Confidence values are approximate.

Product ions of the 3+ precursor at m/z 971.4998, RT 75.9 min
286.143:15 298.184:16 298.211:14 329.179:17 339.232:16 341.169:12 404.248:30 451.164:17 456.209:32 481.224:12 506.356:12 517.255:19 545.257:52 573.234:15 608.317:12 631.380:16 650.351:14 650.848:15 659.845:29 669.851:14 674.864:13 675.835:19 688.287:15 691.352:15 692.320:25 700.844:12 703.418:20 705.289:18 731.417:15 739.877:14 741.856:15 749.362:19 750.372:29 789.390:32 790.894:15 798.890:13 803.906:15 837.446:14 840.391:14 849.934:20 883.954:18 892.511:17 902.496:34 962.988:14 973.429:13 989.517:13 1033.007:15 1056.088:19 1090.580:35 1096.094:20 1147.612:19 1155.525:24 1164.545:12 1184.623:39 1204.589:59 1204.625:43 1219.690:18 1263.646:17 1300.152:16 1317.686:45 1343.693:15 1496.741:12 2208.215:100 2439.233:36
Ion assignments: y4 404.25, y6 631.38, y9 902.50, y10 989.52, y11 1090.58, y12 1147.61, y13 1204.63, y14 1317.69, y21^2 1056.09, y22 2208.22, y23^2 1184.62, y24 2439.23, y25^2 1263.65, b3 286.14, b6 545.26, b7 705.29, b13^2 692.32, b14 1496.74, y14-18^2 650.35, y14-17^2 650.85, y22-17^2 1096.09, b5-18 456.21, b15-18^2 789.39, internal LAL 298.21, internal PPYHL 608.32
Sequences that fit:
1. DLGTSAC(+57.02)PPYHLALVIGGTSAEANLSAVK (0.99)
Mods: carbamidomethylation on C7; Elemental formula: C127H206N34O42S; Theoretical neutral mass: 2911.4750 Da; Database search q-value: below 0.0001; Precursor neutral mass: 2911.478 Da

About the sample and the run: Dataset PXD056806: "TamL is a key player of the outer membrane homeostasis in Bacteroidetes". Origin (species): Flavobacterium johnsoniae. Experimental condition: medium: CYE medium. Digestion: trypsin. The peptides were measured on timsTOF Pro.